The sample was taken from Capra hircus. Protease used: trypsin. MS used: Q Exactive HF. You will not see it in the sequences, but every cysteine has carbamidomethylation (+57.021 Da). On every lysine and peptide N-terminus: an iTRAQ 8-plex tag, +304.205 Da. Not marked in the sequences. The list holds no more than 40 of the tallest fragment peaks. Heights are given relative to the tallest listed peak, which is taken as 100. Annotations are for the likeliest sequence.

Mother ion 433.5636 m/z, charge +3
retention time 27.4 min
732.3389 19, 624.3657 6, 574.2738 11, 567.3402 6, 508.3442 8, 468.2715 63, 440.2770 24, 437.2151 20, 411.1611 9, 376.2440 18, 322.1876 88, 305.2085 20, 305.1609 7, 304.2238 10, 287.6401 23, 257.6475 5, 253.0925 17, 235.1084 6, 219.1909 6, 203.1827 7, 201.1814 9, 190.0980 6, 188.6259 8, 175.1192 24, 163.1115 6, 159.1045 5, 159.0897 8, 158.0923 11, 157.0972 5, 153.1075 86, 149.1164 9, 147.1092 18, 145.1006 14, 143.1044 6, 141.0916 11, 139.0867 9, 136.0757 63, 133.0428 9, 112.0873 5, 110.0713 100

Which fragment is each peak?
175.1192 → y1
322.1876 → y2
437.2151 → y3
574.2738 → y4
287.6401 → y4^2
732.3389 → y6
468.2715 → b1
567.3402 → b2
624.3657 → b3
158.0923 → y1-NH3
305.1609 → y2-NH3
440.2770 → a1
157.0972 → internal-VG
253.0925 → internal-HD
411.1611 → internal-GTHD
110.0713 → H immonium
112.0873 → R-NH3 immonium
136.0757 → Y immonium

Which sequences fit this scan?
YVGTHDFR
ID confidence: high
Alternative assignments: nothing close

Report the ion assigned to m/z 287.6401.
The peak at m/z 287.6401 comes from y4^2, that is, the last 4 residues (HDFR), charge 2+.

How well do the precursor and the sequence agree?
The computed m/z is 433.5647; the error is therefore -2.5 ppm.